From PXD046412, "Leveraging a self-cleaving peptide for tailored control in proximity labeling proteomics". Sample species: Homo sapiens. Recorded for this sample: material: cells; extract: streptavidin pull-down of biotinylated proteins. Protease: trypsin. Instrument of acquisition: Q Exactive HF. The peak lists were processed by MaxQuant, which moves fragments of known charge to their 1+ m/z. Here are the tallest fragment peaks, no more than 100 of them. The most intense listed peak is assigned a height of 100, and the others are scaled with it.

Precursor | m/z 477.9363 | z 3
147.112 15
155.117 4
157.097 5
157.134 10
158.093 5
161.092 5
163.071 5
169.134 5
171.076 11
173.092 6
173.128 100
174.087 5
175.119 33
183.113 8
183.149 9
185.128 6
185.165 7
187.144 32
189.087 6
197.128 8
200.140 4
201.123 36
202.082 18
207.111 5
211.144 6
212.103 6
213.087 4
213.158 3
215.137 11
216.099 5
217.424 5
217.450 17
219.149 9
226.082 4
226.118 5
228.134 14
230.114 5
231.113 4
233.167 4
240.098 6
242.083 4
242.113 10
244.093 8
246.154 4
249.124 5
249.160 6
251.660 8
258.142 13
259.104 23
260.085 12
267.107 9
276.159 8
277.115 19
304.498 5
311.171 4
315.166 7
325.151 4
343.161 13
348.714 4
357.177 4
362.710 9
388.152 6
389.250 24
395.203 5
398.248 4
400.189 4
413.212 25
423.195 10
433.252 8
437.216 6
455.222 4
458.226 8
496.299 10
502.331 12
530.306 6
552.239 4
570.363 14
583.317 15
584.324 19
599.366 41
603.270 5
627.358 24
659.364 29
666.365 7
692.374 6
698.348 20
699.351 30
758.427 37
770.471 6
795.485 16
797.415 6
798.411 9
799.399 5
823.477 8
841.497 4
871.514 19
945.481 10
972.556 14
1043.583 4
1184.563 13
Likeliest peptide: TVTSATIVYHLAR
ID confidence: 99%
Mods: none | Source protein: Regulator of nonsense transcripts 1 (UPF1, Q92900) | Species: Homo sapiens
Fragment matches:
175.119,y1
246.154,y2
496.299,y4
659.364,y5
758.427,y6
871.514,y7
972.556,y8
1043.583,y9
201.123,b2
158.093,y1-17
183.113,b2-18
173.128,a2